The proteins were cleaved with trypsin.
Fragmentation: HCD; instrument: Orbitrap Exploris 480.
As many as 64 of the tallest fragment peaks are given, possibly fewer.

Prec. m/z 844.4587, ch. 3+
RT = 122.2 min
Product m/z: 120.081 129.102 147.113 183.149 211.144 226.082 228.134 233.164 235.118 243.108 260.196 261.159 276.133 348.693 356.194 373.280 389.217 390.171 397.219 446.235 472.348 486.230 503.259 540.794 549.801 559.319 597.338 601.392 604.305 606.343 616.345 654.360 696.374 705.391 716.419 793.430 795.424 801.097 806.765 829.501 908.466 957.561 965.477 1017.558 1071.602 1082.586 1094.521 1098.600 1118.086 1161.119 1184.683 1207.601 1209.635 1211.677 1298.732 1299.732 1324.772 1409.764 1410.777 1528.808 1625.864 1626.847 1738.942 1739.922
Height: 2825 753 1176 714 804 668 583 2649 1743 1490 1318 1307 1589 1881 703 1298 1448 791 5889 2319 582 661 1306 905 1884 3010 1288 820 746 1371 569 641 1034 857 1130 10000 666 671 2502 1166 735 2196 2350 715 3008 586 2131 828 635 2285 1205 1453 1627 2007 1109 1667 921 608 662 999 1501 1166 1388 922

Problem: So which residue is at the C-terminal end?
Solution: Arginine, written R.

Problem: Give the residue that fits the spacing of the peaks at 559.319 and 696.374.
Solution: Here the gap is 137.055, a match for histidine (H) with its residue mass of 137.059.

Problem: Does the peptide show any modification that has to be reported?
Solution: The answer is no.

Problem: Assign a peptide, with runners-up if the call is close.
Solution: IPSAELRPLFSILEGDPHISSPR (very strong)

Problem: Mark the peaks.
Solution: 120.081 [immonium F]; 183.149 [a2]; 211.144 [b2]; 235.118 [internal PH]; 348.693 [y6^2]; 397.219 [y7^2]; 446.235 [y4]; 559.319 [y5]; 597.338 [b11-18^2]; 604.305 [y11^2]; 606.343 [b11^2]; 654.360 [internal PSAELR]; 696.374 [y6]; 793.430 [y7]; 806.765 [y22^3]; 908.466 [y8]; 965.477 [y9]; 1017.558 [y18^2]; 1094.521 [y10]; 1161.119 [y21^2]; 1207.601 [y11]; 1209.635 [y22^2]; 1211.677 [b11]; 1324.772 [b12]; 1738.942 [b16]
Probable co-eluting peptide: IFQNLNGALDEVILK/2 at m/z 843.97, with 147.113 [y1]; 260.196 [y2]; 261.159 [b2]; 373.280 [y3]; 389.217 [b3]; 472.348 [y4]; 503.259 [b4]; 601.392 [y5]; 616.345 [b5]; 716.419 [y6]; 829.501 [y7]; 957.561 [y9]; 1071.602 [y10]; 1184.683 [y11]; 1298.732 [y12]